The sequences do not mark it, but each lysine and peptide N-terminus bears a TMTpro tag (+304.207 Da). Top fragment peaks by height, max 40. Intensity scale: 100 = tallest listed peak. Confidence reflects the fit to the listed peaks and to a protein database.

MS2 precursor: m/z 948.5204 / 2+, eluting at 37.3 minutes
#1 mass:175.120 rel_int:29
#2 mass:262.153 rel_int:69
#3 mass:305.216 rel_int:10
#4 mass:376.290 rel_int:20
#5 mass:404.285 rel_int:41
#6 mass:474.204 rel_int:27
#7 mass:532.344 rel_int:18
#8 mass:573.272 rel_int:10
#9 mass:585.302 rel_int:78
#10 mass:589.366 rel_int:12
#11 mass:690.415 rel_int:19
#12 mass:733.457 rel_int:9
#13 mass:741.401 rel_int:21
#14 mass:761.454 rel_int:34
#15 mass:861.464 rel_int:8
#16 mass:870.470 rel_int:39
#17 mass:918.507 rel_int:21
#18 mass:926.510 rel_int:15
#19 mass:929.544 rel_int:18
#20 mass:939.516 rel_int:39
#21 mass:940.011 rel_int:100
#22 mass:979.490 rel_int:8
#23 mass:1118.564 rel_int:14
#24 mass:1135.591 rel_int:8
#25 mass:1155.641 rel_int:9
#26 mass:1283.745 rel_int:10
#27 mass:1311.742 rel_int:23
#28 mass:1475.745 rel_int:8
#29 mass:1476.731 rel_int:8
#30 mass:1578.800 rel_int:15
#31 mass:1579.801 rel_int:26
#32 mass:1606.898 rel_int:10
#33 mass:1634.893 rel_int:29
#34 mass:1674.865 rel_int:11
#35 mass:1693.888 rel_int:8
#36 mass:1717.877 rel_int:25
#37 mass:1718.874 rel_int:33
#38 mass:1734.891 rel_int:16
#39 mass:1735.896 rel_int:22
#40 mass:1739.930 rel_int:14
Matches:
1. VQGTAPAPERPPESR [99%]
PTMs: only the fixed ones; Intensity explained: 68%; Bond coverage: 10 of 14; From protein: Rho GTPase-activating protein 32 (Arhgap32, Q811P8); Residues: 1342-1356; Neutral mass: 1895.026 Da
Ion assignments: {"175.120": "y1", "262.153": "y2", "305.216": "intact tag", "376.290": "a1", "404.285": "b1", "532.344": "b2", "585.302": "y5", "589.366": "b3", "690.415": "b4", "733.457": "a5", "741.401": "y6", "761.454": "b5", "861.464": "b14(2+)", "929.544": "b7", "939.516": "parent-H2O(2+)", "940.011": "parent-NH3(2+)", "1118.564": "y10-NH3", "1135.591": "y10", "1155.641": "b9", "1283.745": "a10", "1311.742": "b10", "1475.745": "y14-NH3", "1606.898": "a13", "1634.893": "b13"}

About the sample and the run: Sample from Mus musculus. Sample conditions: run type: fraction series; material: hippocampus; fraction: 27. For digestion, trypsin was used. Instrument and fragmentation method: Orbitrap Exploris 480, HCD.